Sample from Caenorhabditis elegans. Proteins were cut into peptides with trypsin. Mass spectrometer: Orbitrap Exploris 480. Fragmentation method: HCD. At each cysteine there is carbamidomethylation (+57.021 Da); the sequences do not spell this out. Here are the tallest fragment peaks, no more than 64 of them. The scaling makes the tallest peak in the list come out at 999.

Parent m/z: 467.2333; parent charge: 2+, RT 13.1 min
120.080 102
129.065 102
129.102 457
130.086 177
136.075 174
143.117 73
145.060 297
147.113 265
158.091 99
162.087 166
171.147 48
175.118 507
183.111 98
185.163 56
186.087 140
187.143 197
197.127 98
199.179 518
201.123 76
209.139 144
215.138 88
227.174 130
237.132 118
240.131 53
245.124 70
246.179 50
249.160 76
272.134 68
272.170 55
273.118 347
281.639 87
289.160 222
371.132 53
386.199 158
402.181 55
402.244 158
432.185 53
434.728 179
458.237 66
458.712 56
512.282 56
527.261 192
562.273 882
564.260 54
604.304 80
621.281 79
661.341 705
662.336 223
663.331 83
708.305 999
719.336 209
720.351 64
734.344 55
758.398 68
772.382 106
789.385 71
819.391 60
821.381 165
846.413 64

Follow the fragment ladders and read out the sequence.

Precursor record: m/z 467.2333 | charge 2+ | neutral mass 932.452 Da.

Reading from the C-terminal end, the y series starts at water plus a proton (19.018):
y1 175.118: +156.100 = R
y2 289.160: +114.042 = N
y3 402.244: +113.084 = L/I
y4 562.273: +160.029 = C(+57.02)
y5 661.341: +99.068 = V
y7 846.413: +185.072 = tentatively A + N, or G + Q, order unknown
Interval from the last y ion to the full peptide (MH+): 87.05 = S

Series: b; read from: N-terminus; start: a proton (1.007):
b2 145.060: +144.053 = tentatively G + S, order unknown
b3 273.118: +128.058 = Q

The complement of y 846.413 lies 57.01 from b 145.060: G

The matched peptide reads SGQVCINR and has a calculated mass of 932.450 Da. Telling L from I takes more than these masses.

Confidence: 0.99
Ions assigned: b2 = 145.060, y1-NH3 = 158.091, y1 = 175.118, a3 = 245.124, y2-NH3 = 272.134, b3 = 273.118, y4++ = 281.639, y2 = 289.160, y3 = 402.244, p-NH3++ = 458.712, y4 = 562.273, y5 = 661.341, y7 = 846.413